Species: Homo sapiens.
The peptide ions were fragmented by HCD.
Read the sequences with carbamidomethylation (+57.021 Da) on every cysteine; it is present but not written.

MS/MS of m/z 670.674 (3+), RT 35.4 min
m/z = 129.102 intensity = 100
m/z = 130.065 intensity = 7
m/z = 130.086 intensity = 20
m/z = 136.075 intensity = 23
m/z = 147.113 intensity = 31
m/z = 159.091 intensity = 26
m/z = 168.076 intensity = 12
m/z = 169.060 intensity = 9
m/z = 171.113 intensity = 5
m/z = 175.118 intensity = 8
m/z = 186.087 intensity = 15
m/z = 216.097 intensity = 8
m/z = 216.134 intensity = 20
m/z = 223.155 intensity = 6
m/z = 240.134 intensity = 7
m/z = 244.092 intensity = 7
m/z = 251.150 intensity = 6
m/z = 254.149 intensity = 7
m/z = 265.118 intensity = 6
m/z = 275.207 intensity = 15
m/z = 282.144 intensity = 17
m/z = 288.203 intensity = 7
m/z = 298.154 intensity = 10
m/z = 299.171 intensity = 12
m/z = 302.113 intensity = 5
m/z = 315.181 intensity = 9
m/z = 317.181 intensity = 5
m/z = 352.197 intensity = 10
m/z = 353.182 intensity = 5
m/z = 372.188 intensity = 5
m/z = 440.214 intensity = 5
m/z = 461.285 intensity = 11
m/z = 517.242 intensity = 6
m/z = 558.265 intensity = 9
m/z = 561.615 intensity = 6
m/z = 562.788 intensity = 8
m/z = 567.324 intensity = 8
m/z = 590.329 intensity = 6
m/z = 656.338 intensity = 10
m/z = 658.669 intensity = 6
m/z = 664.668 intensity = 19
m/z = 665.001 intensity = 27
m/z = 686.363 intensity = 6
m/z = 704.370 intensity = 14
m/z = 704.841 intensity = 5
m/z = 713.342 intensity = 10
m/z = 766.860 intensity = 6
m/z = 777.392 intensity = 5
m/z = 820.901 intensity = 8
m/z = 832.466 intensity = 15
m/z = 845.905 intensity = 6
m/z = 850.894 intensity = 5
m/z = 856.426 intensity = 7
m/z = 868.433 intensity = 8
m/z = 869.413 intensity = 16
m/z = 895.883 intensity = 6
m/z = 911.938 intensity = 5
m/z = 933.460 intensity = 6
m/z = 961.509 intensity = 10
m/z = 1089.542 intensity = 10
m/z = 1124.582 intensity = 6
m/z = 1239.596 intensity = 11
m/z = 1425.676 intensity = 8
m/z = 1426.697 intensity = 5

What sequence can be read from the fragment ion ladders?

The precursor ion at m/z 670.674 carries charge 3+, so its neutral mass is 2009.000 Da.

y ions in order from the C-terminus, measured from water plus a proton (19.018):
y1 147.113: +128.095 = K
y2 275.207: +128.094 = K
y3 461.285: +186.078 = W
y4 590.329: +129.044 = E
y5 704.370: +114.041 = N
y6 832.466: +128.096 = K
y7 961.509: +129.043 = E
y8 1124.582: +163.073 = Y
y9 1239.596: +115.014 = D
y10 1425.676: +186.080 = W
From the last y ion to the whole peptide (MH+): 584.33 = a stretch that the mass alone does not identify

b series, read from the N-terminus, starting from a proton (1.007):
b2 186.087: +185.080 = tentatively A + N, or G + Q, order unknown
b3 299.171: +113.084 = L/I

Across the two ladders, b 299.171 to the complement of y 1425.676: 286.17 = a stretch that the mass alone does not identify

These singly charged ions give only part of the sequence: [gap 185.080]L[gap 286.17]WDYEKNEWKK. L = Leu or Ile.

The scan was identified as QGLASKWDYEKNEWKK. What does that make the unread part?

185.080: QG, 185.080 by calculation
286.17: ASK, 286.164 by calculation
Calculated mass 2009.001 Da; observed 2009.000 Da.

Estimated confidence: firm, 99%
Assigned peaks: y1 147.113 | y2 275.207 | y3 461.285 | y4 590.329 | y5 704.370 | y6 832.466 | y7 961.509 | y8 1124.582 | y8^2 562.788 | y9 1239.596 | y10 1425.676 | y10^2 713.342 | y11^2 777.392 | y12^2 820.901 | y13^2 856.426 | b2 186.087 | b3 299.171 | y1-18 129.102 | y1-17 130.086 | y5-18 686.363 | b2-18 168.076 | b2-17 169.060 | b3-17 282.144 | b4-18 352.197 | b4-17 353.182 | b5-17 440.214 | b6-18 567.324 | b8-18 868.433 | b8-17 869.413 | b13-17^2 766.860 | precursor-18^3 664.668 | precursor-17^3 665.001 | internal-GL 171.113 | internal-NE-28 216.097 | internal-SK 216.134 | internal-NE 244.092 | internal-WD 302.113 | internal-KW 315.181 | internal-EKN 372.188 | internal-SKWD 517.242 | internal-KNEW 558.265 | imm(Y) 136.075 | imm(W) 159.091